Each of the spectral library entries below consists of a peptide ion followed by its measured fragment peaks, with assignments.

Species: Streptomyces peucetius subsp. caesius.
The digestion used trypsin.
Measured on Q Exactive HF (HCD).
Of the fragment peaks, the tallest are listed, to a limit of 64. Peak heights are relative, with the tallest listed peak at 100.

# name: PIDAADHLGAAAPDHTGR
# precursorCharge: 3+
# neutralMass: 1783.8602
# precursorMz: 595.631
#m/z	Rel. Int.	label
127.087	5
129.103	19
130.087	7
136.075	9
147.113	10
157.134	37
158.092	11	y1-NH3
166.062	16
175.119	59	y1
183.150	45	a2
185.129	12
187.144	6
197.128	6
211.144	12	b2
223.155	6
227.114	15	y4-NH3++
234.124	10
244.140	7
251.151	29
253.093	22
255.145	5
271.176	6
272.172	100
288.203	25
301.516	9
303.179	5
326.172	7	b3
334.141	6
335.141	10
341.665	7	y6++
348.165	5
366.175	16	int. DHL
403.227	6
434.748	9
445.721	5	b9++
470.248	24	y4
518.313	12
580.284	9
583.277	7	b6
589.294	5
623.276	8
658.352	8
660.333	10
672.292	13
682.324	21	y6
753.366	5	y7
764.405	7
775.365	11
787.861	6	y16++
824.402	7	y8
895.441	5	y9
902.412	5
903.437	7
946.470	23
947.457	9
952.460	27	y10
974.485	10
975.502	6
1004.423	13
1006.474	7
1065.531	9	y11
1075.549	8
1147.538	46
1262.562	12
Assignment confidence: 99%

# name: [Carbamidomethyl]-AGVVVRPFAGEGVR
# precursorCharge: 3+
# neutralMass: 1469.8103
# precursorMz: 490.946
#m/z	Rel. Int.	label
103.055	8
110.072	13
112.087	6	Imm-R-NH3
113.071	6
115.086	6
120.081	100	Imm-F
129.102	26
130.086	8
132.065	6
133.043	9
136.076	12
141.065	9
141.101	6
147.113	8
158.093	23	a2
159.091	5
169.096	6
169.133	9
171.149	8
173.128	7
175.119	57	y1
186.088	40	b2
186.123	11
191.118	15	int. FA-CO
201.124	17
212.138	7
214.117	6
214.153	6
219.113	7	int. FA
239.149	6
240.132	6
271.175	5
288.203	54
304.188	11
318.121	5
331.209	11	y3
355.241	6
361.701	19
387.194	6
419.216	11
448.237	7
460.679	6
475.759	16
476.268	6
494.768	7	y9++
513.279	12
519.271	17
544.306	21	y10++
593.839	58	y11++
627.310	11
627.803	6
643.373	40	y12++
648.314	8
656.361	6
662.820	5
671.884	56	y13++
673.299	6
674.305	8
677.878	5
697.452	5
727.407	7
768.386	7
832.434	23	y8
1012.542	6
Assignment confidence: 85%

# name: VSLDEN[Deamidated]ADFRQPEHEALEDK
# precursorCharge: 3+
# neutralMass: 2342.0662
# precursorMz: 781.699
#m/z	Rel. Int.	label
169.097	9	b2-H2O
173.129	35	int. SL-CO
175.119	17
187.108	28	b2
201.123	17	int. SL
225.680	7
225.707	7
226.118	5	int. QP
229.119	15	int. LD
245.077	13	int. DE
247.144	10
262.140	29	y2
282.180	15	b3-H2O
298.139	6	int. SLD-H2O
301.496	5
316.151	17	int. SLD
341.218	8
373.173	11	y3-H2O
391.181	12	y3
415.219	9	b4
416.224	12
498.238	6
504.266	12	y4
575.304	20	y5
676.332	7	y11++
676.807	6
704.342	13	y6
734.365	6
741.358	8	y12-NH3++
749.875	59	y12++
769.851	9
773.878	7
783.345	100
807.886	7
827.869	8
834.385	7	y14-NH3++
841.402	9	y7
842.903	39	y14++
849.335	6
884.428	6
891.411	7	y15-H2O++
891.894	9	y15-NH3++
900.412	36	y15++
904.413	15
920.466	10
949.392	8
955.920	11	y16-H2O++
956.435	10	y16-NH3++
964.934	22	y16++
965.923	7
983.433	9
1001.494	11
1022.450	26	y17++
1032.463	7	b18-H2O++
1049.465	8
1066.496	5
1067.505	11	y9
1068.499	11	y9 M+1
1078.988	12	y18++
1113.505	7	y19-H2O++
1122.500	24	y19++
1147.497	10
1178.538	7	y10-NH3
2250.408	5
Assignment confidence: 99%